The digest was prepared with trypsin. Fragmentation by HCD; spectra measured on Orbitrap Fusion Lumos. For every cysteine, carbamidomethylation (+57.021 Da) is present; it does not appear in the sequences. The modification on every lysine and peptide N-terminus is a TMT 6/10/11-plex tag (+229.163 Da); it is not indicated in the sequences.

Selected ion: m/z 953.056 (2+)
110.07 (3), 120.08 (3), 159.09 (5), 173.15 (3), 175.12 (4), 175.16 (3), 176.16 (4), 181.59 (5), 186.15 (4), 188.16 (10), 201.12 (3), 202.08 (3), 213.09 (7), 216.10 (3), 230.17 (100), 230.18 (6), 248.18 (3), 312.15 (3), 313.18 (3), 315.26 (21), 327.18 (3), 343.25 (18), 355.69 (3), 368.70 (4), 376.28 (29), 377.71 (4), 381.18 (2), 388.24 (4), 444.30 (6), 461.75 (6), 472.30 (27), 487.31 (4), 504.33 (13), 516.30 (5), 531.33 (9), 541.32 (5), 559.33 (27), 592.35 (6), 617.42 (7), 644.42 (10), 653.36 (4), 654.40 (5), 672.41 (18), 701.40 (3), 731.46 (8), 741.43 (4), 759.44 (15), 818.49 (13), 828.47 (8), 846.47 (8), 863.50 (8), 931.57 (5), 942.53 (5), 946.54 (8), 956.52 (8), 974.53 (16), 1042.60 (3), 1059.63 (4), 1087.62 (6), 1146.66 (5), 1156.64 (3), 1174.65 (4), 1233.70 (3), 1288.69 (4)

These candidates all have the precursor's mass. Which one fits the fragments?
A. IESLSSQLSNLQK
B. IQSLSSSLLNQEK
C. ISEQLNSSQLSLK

Candidate A. b and y ions that find a matching peak: 19 for A, 2 for B and 3 for C.

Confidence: near certain
Peak annotations:
- cleaved tag, 230.17
- y(1), 376.28
- b(2), 472.30
- b(3), 559.33
- a(1), 315.26
- b(1), 343.25
- b(4), 672.41
- b(7), 974.53
- b(5), 759.44
- y(2), 504.33
- y(5), 818.49
- a(4), 644.42
- a(3), 531.33
- y(4), 731.46
- b(6), 846.47
- b(7)-H2O, 956.52
- b(6)-H2O, 828.47
- a(7), 946.54
- y(3), 617.42
- b(8), 1087.62
- a(2), 444.30
- b(3)-H2O, 541.32
- y(6), 931.57
- y(8), 1146.66
- b(4)-H2O, 654.40
- b(10), 1288.69
- y(2)-NH3, 487.31
- b(5)-H2O, 741.43
- y(7), 1059.63
- b(9), 1174.65
- internal SQ, 216.10
- y(7)-NH3, 1042.60
- internal SL, 201.12
- internal SN, 202.08
- b(9)-H2O, 1156.64
- y(9), 1233.70